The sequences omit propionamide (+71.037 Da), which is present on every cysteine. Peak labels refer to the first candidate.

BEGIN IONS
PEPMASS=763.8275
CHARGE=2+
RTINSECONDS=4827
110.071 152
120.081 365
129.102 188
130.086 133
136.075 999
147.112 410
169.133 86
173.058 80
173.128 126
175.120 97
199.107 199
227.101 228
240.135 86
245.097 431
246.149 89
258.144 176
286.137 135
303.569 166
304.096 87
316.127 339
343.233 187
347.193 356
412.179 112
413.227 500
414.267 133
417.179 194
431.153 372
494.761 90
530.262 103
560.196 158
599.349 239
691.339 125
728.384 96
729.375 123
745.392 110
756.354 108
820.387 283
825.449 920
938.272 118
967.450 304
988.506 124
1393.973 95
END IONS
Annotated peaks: y(1)+ 147.11, y(3)+ 347.19, y(6)+ 691.34, y(7)+ 820.39, y(8)+ 967.45, b(3)+ 316.13, b(4)+ 431.15, b(5)+ 560.20, y(1)-H2O+ 129.10, y(1)-NH3+ 130.09, y(2)-H2O+ 258.14, immonium F 120.08
Sequence: FN[-17.0265]ADEFENMVAEK
Confidence: leaning, 75%
Measured neutral mass: 1525.640 Da

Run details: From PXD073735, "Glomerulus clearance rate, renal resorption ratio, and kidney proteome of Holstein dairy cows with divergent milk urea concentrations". Organism: Bos taurus. The sample was digested using trypsin. Data acquired on Q Exactive HF.